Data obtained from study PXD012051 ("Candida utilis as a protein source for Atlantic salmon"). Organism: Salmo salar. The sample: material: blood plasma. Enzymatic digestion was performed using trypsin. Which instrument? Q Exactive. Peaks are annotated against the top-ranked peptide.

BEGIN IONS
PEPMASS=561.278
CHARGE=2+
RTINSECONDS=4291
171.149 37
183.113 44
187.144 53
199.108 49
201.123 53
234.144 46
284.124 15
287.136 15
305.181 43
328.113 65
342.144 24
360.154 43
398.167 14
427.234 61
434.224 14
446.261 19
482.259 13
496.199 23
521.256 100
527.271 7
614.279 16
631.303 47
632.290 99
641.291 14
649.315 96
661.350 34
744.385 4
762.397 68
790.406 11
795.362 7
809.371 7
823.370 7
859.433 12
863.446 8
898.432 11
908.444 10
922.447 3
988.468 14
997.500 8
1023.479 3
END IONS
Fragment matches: y2 +SK = 234.144; y3 +A = 305.181; y4 +E = 434.224; y5 +S = 521.256; y6 +Q = 649.315; y7 +I = 762.397; y8 +T = 863.446; b3 +[Gln->pyro-Glu]-QFT = 360.154; y6-H2O = 631.303; y6-NH3 = 632.290; y7-H2O = 744.385; b3-H2O = 342.144
Leading candidate: [Gln->pyro-Glu]-QFTIQSEASK
Probability correct: 99%
Molecular formula: C49H76N12O18
Monoisotopic mass: 1120.5401 Da
Matched intensity: 49%
Taxon: Salmo salar
Measured neutral mass: 1120.541 Da
Residues whose order the peaks leave open: Q1-F2, S9-K10
Probable co-eluting peptide: VVDPAPDDLTSQALDK, 3+, precursor 561.95. Ions: y4 = 446.261; b5 = 482.259; y6 = 661.350; b8 = 809.371; b9 = 922.447